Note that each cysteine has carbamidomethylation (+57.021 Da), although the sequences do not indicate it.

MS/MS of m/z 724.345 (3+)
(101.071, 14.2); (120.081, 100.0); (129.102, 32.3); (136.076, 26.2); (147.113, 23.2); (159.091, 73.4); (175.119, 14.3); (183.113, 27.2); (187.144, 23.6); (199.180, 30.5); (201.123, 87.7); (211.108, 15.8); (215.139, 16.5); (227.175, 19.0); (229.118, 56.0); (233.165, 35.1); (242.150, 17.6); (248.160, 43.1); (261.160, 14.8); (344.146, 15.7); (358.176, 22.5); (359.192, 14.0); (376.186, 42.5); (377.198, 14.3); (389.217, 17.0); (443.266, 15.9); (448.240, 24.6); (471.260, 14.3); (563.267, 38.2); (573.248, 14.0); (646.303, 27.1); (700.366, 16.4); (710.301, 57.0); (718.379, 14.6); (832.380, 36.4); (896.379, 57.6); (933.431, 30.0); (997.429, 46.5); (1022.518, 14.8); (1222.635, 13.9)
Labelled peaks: 147.113 = y1, 248.160 = y2, 377.198 = y3, 448.240 = y4, 563.267 = y5, 710.301 = y6, 896.379 = y7, 997.429 = y8, 229.118 = b2, 376.186 = b3, 718.379 = b6, 129.102 = y1-H2O, 359.192 = y3-H2O, 646.303 = y6-CH4SO, 832.380 = y7-CH4SO, 933.431 = y8-CH4SO, 211.108 = b2-H2O, 358.176 = b3-H2O, 471.260 = b4-H2O, 700.366 = b6-H2O, 201.123 = a2, 187.144 = internal TL-CO, 215.139 = internal TL, 233.165 = internal FI-CO, 242.150 = internal IQ, 261.160 = internal FI, 344.146 = internal LDD, 389.217 = internal FIQ, 101.071 = Q immonium, 120.081 = F immonium, 159.091 = W immonium
Sequences that fit:
* EVFIQTLDDLTWM(+15.99)DAETK	99%
Elemental formula: C96H147N21O34S | Bond coverage: 11 of 17 | Protein: Neprilysin (Mme, Q61391) | Organism: Mus musculus | Precursor neutral mass: 2170.013 Da | Order not fixed by the main ion series: E1-V2, I4-T6, L7-L10

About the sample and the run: The sample derives from Mus musculus. Sample details: genotype: wild type; material: intestine; extract: integral membrane fraction (carbonate-extracted); time: adult. Proteolysis was carried out with trypsin.